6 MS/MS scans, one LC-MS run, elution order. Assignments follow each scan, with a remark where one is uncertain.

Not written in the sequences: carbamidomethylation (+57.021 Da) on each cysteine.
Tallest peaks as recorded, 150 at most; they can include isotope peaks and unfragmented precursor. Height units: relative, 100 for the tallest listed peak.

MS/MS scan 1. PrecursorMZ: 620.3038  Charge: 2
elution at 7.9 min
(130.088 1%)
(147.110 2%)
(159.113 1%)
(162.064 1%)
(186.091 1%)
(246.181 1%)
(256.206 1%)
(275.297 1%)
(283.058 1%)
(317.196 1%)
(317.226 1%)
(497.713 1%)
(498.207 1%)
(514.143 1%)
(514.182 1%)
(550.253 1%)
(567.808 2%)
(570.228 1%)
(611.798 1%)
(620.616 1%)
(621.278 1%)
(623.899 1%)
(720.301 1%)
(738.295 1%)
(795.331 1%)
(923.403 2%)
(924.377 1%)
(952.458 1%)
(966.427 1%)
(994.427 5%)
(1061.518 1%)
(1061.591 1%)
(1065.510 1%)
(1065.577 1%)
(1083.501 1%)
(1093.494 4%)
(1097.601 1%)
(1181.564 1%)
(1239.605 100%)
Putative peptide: RMMMTSGQAVK
How sure: probable
Theoretical neutral mass: 1238.5934 Da; Bond coverage: 7 of 10
Peak identities:
147.110  y1
246.181  y2
952.458  y9
1083.501  y10
738.295  b6
795.331  b7
923.403  b8
994.427  b9
497.713  b9^2
1093.494  b10
130.088  y1-NH3
720.301  b6-H2O
966.427  a9
611.798  prec-NH3^2
1239.605  prec

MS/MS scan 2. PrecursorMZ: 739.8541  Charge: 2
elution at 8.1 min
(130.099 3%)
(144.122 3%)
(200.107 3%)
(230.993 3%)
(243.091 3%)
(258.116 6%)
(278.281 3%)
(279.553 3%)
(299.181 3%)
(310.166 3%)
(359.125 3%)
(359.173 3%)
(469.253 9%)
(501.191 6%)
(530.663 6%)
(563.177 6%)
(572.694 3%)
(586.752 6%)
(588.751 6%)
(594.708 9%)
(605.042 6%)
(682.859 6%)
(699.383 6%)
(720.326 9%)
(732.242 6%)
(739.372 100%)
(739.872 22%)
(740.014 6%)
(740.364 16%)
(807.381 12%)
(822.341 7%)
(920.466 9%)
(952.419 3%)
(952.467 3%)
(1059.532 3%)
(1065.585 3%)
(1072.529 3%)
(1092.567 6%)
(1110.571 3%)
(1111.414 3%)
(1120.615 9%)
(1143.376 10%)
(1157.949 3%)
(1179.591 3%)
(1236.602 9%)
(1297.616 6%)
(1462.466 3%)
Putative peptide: NGAGSATLSM[+15.9949]AQAGAR
How sure: probable
Theoretical neutral mass: 1477.6943 Da; Bond coverage: 5 of 15
Peak identities:
807.381  y8
920.466  y9
1092.567  y11
1179.591  y12
1236.602  y13

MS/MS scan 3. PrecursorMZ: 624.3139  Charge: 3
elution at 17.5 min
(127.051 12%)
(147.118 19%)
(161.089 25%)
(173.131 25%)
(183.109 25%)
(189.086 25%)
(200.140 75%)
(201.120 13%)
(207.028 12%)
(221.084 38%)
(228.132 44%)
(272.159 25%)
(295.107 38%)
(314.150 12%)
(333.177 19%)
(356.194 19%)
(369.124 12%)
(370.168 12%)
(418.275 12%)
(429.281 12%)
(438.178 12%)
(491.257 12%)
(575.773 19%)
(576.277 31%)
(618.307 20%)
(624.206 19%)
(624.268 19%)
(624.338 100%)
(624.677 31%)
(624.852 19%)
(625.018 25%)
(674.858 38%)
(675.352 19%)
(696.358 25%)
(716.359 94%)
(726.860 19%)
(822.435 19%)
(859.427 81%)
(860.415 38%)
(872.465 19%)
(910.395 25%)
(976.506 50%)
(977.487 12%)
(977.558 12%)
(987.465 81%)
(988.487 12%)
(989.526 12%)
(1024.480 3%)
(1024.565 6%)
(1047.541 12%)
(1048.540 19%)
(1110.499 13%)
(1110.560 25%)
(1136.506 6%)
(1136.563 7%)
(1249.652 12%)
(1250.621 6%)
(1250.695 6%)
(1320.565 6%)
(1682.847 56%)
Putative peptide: TSGNYVIIIGHNPDENK
How sure: probable
Theoretical neutral mass: 1869.9221 Da; Bond coverage: 5 of 16
Peak identities:
910.395  y8
1136.563  y10
1249.652  y11
674.858  y12^2
1682.847  y15
189.086  b2
161.089  a2
618.307  prec-H2O^3

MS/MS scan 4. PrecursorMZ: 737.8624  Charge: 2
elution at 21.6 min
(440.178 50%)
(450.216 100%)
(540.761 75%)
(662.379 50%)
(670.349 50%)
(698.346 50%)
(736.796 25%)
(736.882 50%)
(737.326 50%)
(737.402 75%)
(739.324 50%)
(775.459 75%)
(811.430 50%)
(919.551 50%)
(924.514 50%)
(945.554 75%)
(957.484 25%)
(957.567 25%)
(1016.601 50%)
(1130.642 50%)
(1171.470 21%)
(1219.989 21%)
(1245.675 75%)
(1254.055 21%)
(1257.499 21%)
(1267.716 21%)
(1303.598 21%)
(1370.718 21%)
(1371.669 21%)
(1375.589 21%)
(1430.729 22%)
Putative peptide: YEEEILEHSGIR
How sure: probable
Theoretical neutral mass: 1473.7100 Da; Bond coverage: 3 of 11
Peak identities:
698.346  y6
811.430  y7
924.514  y8
Probable co-eluting peptide: LNDGGAAVILVSESK, 2+, precursor 736.90. Ions: y4 450.216, y7 775.459, y10 1016.601, y12 1130.642, y13 1245.675

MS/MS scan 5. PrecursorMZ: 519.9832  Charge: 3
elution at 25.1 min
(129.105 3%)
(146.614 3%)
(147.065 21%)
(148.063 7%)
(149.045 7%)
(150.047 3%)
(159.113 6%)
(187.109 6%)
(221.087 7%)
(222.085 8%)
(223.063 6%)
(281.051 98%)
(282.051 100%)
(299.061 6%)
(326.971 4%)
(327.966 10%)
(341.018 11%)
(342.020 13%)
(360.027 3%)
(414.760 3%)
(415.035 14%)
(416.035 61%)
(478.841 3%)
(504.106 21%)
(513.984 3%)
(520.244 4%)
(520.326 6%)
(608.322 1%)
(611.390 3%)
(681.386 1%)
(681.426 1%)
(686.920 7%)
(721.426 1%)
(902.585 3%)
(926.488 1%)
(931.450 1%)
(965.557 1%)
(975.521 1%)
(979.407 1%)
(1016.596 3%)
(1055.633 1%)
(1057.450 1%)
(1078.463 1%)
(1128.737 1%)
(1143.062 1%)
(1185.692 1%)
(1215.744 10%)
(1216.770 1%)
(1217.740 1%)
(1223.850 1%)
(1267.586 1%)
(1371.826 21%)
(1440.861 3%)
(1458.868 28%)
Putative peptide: VSGVSLLALWKEKK
How sure: possible
Peak identities:
1215.744  y10
1371.826  y12
1458.868  y13
187.109  b2
1440.861  y13-H2O
721.426  y13-NH3^2
159.113  a2
513.984  prec-H2O^3

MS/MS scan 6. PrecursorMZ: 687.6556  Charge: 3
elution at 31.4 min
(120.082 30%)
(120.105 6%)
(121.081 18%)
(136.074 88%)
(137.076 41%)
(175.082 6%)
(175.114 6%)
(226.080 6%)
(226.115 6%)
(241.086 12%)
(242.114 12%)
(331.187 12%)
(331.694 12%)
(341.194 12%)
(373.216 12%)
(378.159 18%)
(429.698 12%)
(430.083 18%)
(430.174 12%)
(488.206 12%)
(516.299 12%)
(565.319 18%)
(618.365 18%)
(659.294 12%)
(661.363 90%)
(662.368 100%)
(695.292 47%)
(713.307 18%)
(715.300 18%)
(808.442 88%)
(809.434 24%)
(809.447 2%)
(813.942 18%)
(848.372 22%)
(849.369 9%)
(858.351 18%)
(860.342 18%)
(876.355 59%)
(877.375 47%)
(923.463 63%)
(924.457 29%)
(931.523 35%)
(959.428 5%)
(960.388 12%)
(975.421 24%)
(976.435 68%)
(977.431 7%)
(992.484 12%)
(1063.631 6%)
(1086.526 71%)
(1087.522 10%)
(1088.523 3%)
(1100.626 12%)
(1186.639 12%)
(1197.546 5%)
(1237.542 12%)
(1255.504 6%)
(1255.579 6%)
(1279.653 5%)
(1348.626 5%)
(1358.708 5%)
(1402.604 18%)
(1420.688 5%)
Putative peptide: AHNMGTTYVYDFPELFR
How sure: probable
Theoretical neutral mass: 2059.9462 Da; Bond coverage: 6 of 16
Peak identities:
661.363  y5
331.187  y5^2
808.442  y6
923.463  y7
1086.526  y8
713.307  b7
876.355  b8
975.421  b9
695.292  b7-H2O
858.351  b8-H2O
430.174  b8-NH3^2
848.372  a8
120.082  imm(F)
136.074  imm(Y)
809.447  y6 iso1
849.369  a8 iso1
1087.522  y8 iso1
1088.523  y8 iso2

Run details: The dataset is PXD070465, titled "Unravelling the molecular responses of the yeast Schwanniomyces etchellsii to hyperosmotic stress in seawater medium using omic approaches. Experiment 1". Experimental condition: organism: Schwanniomyces etchellsii; strain: CECT 11406; material: yeast cells. The proteins were cleaved with trypsin. Spectra were acquired on TripleTOF 6600+.